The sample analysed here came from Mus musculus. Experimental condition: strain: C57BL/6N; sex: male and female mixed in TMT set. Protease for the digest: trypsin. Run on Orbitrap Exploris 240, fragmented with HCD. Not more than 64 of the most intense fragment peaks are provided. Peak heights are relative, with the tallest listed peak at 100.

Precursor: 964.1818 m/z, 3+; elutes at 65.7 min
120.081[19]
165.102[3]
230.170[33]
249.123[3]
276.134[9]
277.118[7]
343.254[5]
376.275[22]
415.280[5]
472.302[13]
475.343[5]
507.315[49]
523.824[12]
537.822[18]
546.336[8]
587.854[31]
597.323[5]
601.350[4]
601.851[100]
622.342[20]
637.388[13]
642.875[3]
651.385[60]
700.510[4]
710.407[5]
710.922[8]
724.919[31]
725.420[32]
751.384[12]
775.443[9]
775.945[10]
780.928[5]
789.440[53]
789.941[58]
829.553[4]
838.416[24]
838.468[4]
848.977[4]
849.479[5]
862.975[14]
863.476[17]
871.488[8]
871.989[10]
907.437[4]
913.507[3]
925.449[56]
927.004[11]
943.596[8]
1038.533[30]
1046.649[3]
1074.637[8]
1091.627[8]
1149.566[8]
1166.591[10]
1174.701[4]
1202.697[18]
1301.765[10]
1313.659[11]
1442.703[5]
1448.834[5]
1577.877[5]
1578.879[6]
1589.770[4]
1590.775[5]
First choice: (tmt)-IK(tmt)ENMQVFEFQLSSEDMK(tmt) [near certain]
Mass error: +0.4 ppm; Matched intensity: 85%; Source protein: Aldo-keto reductase family 1 member C21 (Akr1c21, Q91WR5); Residues: 277-294; Protein's organism: Mus musculus; Precursor neutral mass: 2889.524 Da; Order taken from the database: none
Fragment ions: F immonium at 120.081 | whole tag at 230.170 | internal-FE-CO at 249.123 | internal-FQ at 276.134 | internal-FE at 277.118 | b1 at 343.254 | y1 at 376.275 | b3(2+) at 415.280 | b4(2+) at 472.302 | y2 at 507.315 | b5(2+) at 537.822 | internal-K(tmt)EN at 601.350 | b6(2+) at 601.851 | y3 at 622.342 | b7-NH3(2+) at 642.875 | b7(2+) at 651.385 | b2 at 700.510 | b8(2+) at 724.919 | b8(2+)+i at 725.420 | y4 at 751.384 | b9-NH3(2+) at 780.928 | b9(2+) at 789.440 | b9(2+)+i at 789.941 | b3 at 829.553 | y5 at 838.416 | b10(2+) at 862.975 | b10(2+)+i at 863.476 | y6-H2O at 907.437 | y6 at 925.449 | b11(2+) at 927.004 | b4 at 943.596 | y7 at 1038.533 | a5 at 1046.649 | b5 at 1074.637 | y8-NH3 at 1149.566 | y8 at 1166.591 | a6 at 1174.701 | b6 at 1202.697 | b7 at 1301.765 | y9 at 1313.659 | y10 at 1442.703 | b8 at 1448.834 | b9 at 1577.877 | b9+i at 1578.879 | y11 at 1589.770 | y11+i at 1590.775
Likely also present: (tmt)-GYFIQPTVFGDVK(tmt)/2 at m/z 965.05, with y2 at 475.343 | b3 at 597.323 | b4 at 710.407 | b5 at 838.468 | y8 at 1091.627